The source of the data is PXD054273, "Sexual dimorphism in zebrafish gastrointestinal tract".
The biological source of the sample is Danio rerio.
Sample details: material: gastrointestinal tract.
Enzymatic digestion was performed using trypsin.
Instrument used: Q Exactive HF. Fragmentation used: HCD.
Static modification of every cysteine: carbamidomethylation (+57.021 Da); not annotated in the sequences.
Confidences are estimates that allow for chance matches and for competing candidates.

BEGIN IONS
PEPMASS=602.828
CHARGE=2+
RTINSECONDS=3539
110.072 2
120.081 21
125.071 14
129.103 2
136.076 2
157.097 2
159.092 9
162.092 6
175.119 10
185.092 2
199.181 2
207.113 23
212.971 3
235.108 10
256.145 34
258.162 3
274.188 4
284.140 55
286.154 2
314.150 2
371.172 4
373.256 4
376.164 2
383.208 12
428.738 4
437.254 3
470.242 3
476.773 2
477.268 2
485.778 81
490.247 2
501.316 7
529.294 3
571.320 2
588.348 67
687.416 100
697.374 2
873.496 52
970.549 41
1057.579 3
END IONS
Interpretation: FSPWVSQVVR
Assignment confidence: very high, 99%
Other possibilities: none found
PTMs: none
Formula: C57H85N15O14
Calculated monoisotopic mass: 1203.6400 Da
Explained intensity: 94%
Cleavages seen: 9 of 9
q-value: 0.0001
Protein: Alpha-mannosidase (man2b1, A0A8M2BH83)
Organism: Danio rerio
Observed mass: 1203.641 Da
Assignments: y1 175.119, y2 274.188, y3 373.256, y4 501.316, y5 588.348, y6 687.416, y7 873.496, y7^2+ 437.254, y8 970.549, y8^2+ 485.778, y9 1057.579, y9^2+ 529.294, b2 235.108, y5-NH3 571.320, y7-NH3^2+ 428.738, y8-H2O^2+ 476.773, y8-NH3^2+ 477.268, b3-H2O 314.150, a2 207.113, int. SP-CO 157.097, int. SP 185.092, int. PW-CO 256.145, int. WV-CO 258.162, int. PW 284.140, int. WV 286.154, int. SPW 371.172, int. PWV 383.208, int. SPWV 470.242, imm(F) 120.081, imm(W) 159.092